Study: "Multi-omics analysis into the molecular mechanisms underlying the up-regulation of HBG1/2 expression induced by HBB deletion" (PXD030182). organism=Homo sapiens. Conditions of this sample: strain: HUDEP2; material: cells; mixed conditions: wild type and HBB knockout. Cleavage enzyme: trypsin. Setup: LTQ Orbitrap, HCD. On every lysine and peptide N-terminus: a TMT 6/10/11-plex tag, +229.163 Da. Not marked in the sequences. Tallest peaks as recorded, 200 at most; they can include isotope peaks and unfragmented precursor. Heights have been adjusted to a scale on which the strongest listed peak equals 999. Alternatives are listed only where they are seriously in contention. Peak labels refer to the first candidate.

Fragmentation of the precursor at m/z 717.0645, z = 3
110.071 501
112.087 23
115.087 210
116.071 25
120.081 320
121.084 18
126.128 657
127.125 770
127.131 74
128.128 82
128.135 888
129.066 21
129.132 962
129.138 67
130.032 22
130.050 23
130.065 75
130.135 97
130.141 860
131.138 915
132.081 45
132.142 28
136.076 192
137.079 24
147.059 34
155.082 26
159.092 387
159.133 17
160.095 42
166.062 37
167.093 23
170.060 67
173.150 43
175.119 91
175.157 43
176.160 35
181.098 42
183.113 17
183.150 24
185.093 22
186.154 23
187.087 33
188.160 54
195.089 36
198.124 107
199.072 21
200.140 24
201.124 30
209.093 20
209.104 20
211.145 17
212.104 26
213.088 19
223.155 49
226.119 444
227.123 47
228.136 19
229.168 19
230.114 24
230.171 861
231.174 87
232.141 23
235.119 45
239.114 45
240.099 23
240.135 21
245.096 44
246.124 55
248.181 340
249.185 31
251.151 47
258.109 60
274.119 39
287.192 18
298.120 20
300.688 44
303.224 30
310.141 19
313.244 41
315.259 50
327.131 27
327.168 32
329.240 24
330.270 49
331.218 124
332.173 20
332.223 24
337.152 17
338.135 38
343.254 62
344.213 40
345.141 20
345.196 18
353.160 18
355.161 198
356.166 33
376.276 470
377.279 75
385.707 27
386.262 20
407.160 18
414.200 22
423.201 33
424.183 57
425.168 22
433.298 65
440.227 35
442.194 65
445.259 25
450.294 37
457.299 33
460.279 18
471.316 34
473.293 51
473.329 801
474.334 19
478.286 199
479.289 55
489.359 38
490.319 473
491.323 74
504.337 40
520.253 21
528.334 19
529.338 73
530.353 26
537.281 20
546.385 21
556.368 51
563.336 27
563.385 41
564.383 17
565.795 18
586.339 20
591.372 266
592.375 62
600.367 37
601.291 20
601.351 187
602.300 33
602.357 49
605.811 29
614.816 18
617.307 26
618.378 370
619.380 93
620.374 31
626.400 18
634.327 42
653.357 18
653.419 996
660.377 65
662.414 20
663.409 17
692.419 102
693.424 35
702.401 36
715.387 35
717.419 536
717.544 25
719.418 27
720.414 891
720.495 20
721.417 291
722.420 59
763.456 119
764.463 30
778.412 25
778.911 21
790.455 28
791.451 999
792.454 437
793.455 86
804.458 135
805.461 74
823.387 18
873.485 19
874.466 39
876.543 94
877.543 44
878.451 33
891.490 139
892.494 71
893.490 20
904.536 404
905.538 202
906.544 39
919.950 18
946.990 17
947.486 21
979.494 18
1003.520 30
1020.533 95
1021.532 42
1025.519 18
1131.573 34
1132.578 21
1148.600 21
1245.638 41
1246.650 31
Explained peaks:
F immonium 120.081
F immonium iso1 121.084
tag reporter 126.128
tag reporter 127.125
tag reporter 127.131
tag reporter 128.128
tag reporter 128.135
tag reporter 129.132
tag reporter 129.138
tag reporter 130.135
tag reporter 130.141
tag reporter 131.138
tag reporter iso1 132.142
W immonium 159.092
W immonium iso1 160.095
LP-CO internal 183.150
PQ-CO internal 198.124
LP internal 211.145
PQ internal 226.119
PQ internal iso1 227.123
QE-CO internal 230.114
whole tag 230.171
whole tag iso1 231.174
QE-H2O internal 240.099
SW-CO internal 246.124
QE internal 258.109
SW internal 274.119
a1 303.224
QES-H2O internal 327.131
b1 331.218
b1 iso1 332.223
PQE-H2O internal 337.152
QES internal 345.141
PQE internal 355.161
PQE internal iso1 356.166
y1 376.276
y1 iso1 377.279
PQES internal 442.194
a2 450.294
b2-H2O 460.279
y2-NH3 473.293
b2 478.286
b2 iso1 479.289
y2 490.319
y2 iso1 491.323
y7-H2O^2 565.795
b3 591.372
b3 iso1 592.375
y3-H2O 600.367
y3-NH3 601.351
y3-NH3 iso1 602.357
y8-NH3^2 614.816
y3 618.378
y3 iso1 619.380
a4 692.419
a4 iso1 693.424
b4-H2O 702.401
y10^2 715.387
b4 720.414
b4 iso1 721.417
b4 iso2 722.420
a5 763.456
a5 iso1 764.463
b5 791.451
b5 iso1 792.454
b5 iso2 793.455
y4 804.458
y4 iso1 805.461
y5-H2O 873.485
y5-NH3 874.466
a6 876.543
a6 iso1 877.543
y5 891.490
y5 iso1 892.494
y5 iso2 893.490
b6 904.536
b6 iso1 905.538
b6 iso2 906.544
y6 1020.533
y6 iso1 1021.532
y7-NH3 1131.573
y7-NH3 iso1 1132.578
y7 1148.600
y8 1245.638
y8 iso1 1246.650
Peptide: TFLEALPQESWQNK [confident, 99%]
Mods: only the fixed ones
Molecular formula: C93[13C]8H155N21[15N]2O28
Intensity explained: 69%
Species: Homo sapiens
Precursor neutral mass: 2148.172 Da